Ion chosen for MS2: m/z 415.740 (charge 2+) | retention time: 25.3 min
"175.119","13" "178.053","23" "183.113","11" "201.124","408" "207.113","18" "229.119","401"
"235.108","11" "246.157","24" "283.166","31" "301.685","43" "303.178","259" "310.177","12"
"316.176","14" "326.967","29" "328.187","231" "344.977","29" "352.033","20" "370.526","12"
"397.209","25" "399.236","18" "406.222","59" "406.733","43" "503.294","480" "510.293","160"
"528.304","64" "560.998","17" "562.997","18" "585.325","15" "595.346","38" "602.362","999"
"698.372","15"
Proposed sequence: DIVSIGAR - 98%
Backbone bonds with an ion: 5 of 7
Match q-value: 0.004
Organism: Staphylococcus aureus
Assignments: 602.362 = y6 | 503.294 = y5 | 201.124 = a2 | 229.119 = b2 | 303.178 = y3 | 328.187 = b3 | 510.293 = b5-H2O | 528.304 = b5 | 301.685 = y6++ | 406.733 = precursor-H2O++ | 397.209 = b4-H2O | 246.157 = y2 | 399.236 = y4-NH3 | 585.325 = b6 | 175.119 = y1 | 310.177 = b3-H2O

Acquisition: Derived from Staphylococcus aureus. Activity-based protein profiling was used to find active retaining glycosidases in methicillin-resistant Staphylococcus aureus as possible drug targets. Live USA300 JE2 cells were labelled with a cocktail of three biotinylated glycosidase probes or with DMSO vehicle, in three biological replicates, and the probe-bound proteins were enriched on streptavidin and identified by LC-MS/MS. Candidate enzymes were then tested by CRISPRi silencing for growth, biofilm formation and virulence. Experimental condition: strain: USA300 JE2; material: cells; medium: tryptic soy agar with 100 mM MgCl2; time: 24 h growth; extract: streptavidin enrichment of probe-labelled proteins. enzyme=trypsin. Acquired on LTQ Orbitrap with CID.